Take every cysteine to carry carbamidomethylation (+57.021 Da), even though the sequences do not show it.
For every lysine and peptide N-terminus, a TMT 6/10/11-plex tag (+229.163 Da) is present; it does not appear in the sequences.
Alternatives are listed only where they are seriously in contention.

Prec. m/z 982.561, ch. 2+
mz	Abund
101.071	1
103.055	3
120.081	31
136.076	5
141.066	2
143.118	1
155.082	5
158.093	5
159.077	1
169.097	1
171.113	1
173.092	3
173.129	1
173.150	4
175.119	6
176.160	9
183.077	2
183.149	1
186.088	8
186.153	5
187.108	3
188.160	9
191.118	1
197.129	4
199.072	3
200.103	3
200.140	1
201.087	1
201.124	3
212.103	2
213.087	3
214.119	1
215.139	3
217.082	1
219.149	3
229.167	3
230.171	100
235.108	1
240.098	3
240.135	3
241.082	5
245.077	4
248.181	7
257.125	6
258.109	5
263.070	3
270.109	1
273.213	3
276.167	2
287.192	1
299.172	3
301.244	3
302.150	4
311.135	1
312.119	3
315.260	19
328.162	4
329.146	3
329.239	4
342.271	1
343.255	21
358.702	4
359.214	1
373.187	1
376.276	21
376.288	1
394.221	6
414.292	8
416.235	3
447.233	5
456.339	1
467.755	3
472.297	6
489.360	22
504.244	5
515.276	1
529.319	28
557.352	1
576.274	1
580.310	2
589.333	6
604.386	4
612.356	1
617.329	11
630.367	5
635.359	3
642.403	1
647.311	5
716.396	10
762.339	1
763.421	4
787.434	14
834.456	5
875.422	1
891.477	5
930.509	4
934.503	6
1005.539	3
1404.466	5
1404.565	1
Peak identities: y1 +K 376.276; y2 +I 489.360; y3 +D 604.386; b1 +I 343.255; b2 +A 414.292; b3 +D 529.319; b4 +T 630.367; b6 +FG 834.456; b7 +G 891.477; y4-NH3 716.396; b4-H2O 612.356; a1 315.260; imm F 120.081; whole tag 230.171
Candidate peptides:
1) IADTFGGINLEDIK - 99%
Modified residues: only the fixed ones | Elemental formula: C83[13C]8H148N18[15N]2O27 | Calculated monoisotopic mass: 1963.1032 Da | Explained intensity: 49% | Bond coverage: 9 of 13 | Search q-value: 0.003

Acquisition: The digestion used trypsin. Fragmentation: HCD; instrument: Q Exactive HF.